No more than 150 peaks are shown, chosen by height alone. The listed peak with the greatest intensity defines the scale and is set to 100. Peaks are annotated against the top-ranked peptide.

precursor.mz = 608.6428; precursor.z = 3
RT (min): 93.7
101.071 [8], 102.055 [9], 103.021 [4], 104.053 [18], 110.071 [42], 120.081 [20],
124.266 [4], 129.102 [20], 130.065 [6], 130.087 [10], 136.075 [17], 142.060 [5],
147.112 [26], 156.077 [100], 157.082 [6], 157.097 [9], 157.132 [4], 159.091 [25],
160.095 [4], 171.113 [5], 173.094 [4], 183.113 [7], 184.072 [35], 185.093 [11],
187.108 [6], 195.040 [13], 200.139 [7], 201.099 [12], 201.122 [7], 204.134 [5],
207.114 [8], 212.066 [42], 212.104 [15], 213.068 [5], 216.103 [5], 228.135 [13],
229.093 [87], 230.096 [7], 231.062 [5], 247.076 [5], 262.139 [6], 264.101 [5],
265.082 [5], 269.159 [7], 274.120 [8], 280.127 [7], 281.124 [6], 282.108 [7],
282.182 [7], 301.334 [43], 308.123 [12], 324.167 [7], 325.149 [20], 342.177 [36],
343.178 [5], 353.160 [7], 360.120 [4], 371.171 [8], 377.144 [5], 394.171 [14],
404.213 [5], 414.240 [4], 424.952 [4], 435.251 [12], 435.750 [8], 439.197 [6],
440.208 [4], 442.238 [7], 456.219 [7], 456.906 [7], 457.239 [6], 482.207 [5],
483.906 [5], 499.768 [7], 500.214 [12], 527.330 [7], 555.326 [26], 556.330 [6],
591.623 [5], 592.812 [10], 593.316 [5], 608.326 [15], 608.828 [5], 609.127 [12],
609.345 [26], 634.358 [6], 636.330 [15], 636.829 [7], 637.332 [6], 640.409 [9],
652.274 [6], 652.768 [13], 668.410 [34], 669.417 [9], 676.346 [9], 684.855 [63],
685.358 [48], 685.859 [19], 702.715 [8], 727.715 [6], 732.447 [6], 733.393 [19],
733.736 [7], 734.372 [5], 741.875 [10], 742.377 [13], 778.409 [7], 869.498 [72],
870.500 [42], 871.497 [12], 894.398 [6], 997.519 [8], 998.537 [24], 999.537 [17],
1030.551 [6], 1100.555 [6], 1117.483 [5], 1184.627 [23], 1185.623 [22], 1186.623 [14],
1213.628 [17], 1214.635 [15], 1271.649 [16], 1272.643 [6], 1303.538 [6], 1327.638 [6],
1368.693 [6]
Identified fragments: 156.077 (y1 +H), 269.159 (y2 +L), 869.498 (y7), 435.251 (y7^2), 998.537 (y8 +E), 499.768 (y8^2), 1184.627 (y9 +W), 592.812 (y9^2), 1271.649 (y10 +S), 636.330 (y10^2), 1368.693 (y11 +P), 684.855 (y11^2), 741.875 (y12^2 +N), 229.093 (b2 +NN), 342.177 (b3 +L), 456.219 (b4 +N), 676.346 (y11-17^2), 212.066 (b2-17), 324.167 (b3-18), 325.149 (b3-17), 439.197 (b4-17), 201.099 (a2), 157.097 (internal PS-28), 183.113 (internal LS-18), 185.093 (internal PS), 200.139 (internal NL-28), 201.122 (internal LS), 212.104 (internal NP), 228.135 (internal NL), 274.120 (internal SW), 353.160 (internal PSW-18), 371.171 (internal PSW), 500.214 (internal PSWE), 102.055 (immonium E), 110.071 (immonium H), 120.081 (immonium F), 159.091 (immonium W), 157.082 (y1 isotope), 160.095 (immonium W isotope), 213.068 (b2-17 isotope), 230.096 (b2 isotope), 343.178 (b3 isotope), 435.750 (y7^2 isotope), 593.316 (y9^2 isotope), 636.829 (y10^2 isotope), 637.332 (y10^2 2nd isotope), 685.358 (y11^2 isotope), 685.859 (y11^2 2nd isotope), 742.377 (y12^2 isotope), 870.500 (y7 isotope), 871.497 (y7 2nd isotope), 999.537 (y8 isotope), 1185.623 (y9 isotope), 1186.623 (y9 2nd isotope), 1272.643 (y10 isotope)
Match: NNLNPSWEPFRLSLH, probability 0.99
Modifications: none | Elemental formula: C83H122N24O23 | Calculated monoisotopic mass: 1822.9115 Da | Mass error: -2.7 ppm | Bond coverage: 9 of 14 | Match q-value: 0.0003 | Protein: Copine-6 (Cpne6, Q9Z140) | Location: 198-212 | Taxon: Mus musculus | Stretches of unproven order: P9-S13

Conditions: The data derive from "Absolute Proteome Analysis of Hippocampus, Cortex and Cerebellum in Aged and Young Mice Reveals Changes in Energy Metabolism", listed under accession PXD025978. Sample organism: Mus musculus. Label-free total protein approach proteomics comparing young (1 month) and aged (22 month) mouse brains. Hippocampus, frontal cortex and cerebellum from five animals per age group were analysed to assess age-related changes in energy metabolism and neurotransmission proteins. Proteins were cut into peptides with trypsin. The peptide ions were fragmented by HCD; the mass spectrometer was Q Exactive HF.